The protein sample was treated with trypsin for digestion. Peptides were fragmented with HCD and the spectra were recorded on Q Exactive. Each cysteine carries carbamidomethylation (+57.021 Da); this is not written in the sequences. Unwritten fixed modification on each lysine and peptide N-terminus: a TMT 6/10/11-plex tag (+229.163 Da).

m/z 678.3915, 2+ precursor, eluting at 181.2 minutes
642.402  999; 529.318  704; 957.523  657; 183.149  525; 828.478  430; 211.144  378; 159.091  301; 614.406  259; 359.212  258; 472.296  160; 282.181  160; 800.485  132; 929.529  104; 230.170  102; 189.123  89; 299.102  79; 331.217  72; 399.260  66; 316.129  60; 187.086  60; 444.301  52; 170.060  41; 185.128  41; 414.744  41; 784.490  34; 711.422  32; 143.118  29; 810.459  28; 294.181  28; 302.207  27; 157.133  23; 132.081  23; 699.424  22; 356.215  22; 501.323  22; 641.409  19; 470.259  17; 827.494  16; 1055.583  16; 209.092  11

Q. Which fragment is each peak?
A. y2 +AV 189.123 | y3 +L 302.207 | y4 +P 399.260 | b1 +E 359.212 | b2 +L 472.296 | b3 +G 529.318 | b4 +I 642.402 | b5 +W 828.478 | b6 +E 957.523 | a1 331.217 | a2 444.301 | a3 501.323 | a4 614.406 | a5 800.485 | a6 929.529 | int LA-CO 157.133 | int PL-CO 183.149 | int LA 185.128 | int PL 211.144 | int PLA 282.181 | int WE 316.129 | W immonium 159.091 | cleaved tag 230.170

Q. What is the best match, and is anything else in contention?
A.
- ELGIWEPLAV, 99%